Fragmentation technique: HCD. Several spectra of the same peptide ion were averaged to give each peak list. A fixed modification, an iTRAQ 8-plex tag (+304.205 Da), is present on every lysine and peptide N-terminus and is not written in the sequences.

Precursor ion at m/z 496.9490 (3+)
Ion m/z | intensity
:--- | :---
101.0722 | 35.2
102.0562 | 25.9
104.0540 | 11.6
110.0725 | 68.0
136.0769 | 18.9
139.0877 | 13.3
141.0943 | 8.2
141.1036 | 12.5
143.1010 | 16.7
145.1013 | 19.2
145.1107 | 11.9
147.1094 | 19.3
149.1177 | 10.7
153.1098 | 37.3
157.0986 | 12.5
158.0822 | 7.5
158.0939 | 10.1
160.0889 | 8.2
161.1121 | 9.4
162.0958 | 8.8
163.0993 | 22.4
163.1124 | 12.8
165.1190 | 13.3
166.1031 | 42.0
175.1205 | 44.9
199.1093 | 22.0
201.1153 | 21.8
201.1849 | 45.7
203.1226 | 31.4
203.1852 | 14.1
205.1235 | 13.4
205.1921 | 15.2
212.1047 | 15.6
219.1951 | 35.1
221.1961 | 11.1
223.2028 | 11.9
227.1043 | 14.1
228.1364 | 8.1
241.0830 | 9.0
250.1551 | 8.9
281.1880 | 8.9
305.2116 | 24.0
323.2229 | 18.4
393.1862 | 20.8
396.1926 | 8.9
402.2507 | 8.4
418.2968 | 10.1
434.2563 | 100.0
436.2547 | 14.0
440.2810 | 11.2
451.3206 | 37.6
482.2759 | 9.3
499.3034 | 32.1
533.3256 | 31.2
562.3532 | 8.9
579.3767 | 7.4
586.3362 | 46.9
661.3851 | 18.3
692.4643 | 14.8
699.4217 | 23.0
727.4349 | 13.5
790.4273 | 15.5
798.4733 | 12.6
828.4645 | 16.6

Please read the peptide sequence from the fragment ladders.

Since the precursor at m/z 496.9490 has charge 3+, its neutral mass is 1487.825 Da.

Take water plus a proton (19.018) as the start and read the y series from the C-terminus:
y1 175.1205: +156.1027 = R
y3 402.2507: +227.1302 = possibly A + R, or L/I + N, or Q + V
y4 499.3034: +97.0527 = P
y5 586.3362: +87.0328 = S
y6 699.4217: +113.0855 = L/I
y7 828.4645: +129.0428 = E
From the final y ion to the full peptide (MH+): 660.37 = an unresolved gap

b series, reading in from the N-terminus, initial value a proton (1.007):
b1 434.2563: +433.2490 = E with the terminal +304.21
b2 533.3256: +99.0693 = V
b3 661.3851: +128.0595 = Q
b4 790.4273: +129.0422 = E

Sequence with mass gaps: EVQELSP{227.1302}R. L = Leu or Ile.

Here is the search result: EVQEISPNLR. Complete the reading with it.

227.1302 Da is NL, whose residues add up to 227.127.
The peptide's calculated mass is 1487.825 Da.

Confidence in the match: almost certain, 99%
Fragment matches:
175.12,y(1)
402.25,y(3)
499.30,y(4)
250.16,y(4)++
586.34,y(5)
699.42,y(6)
828.46,y(7)
434.26,b(1)
533.33,b(2)
661.39,b(3)
790.43,b(4)
158.09,y(1)-NH3
482.28,y(4)-NH3
101.07,immonium Q
102.06,immonium E
305.21,cleaved tag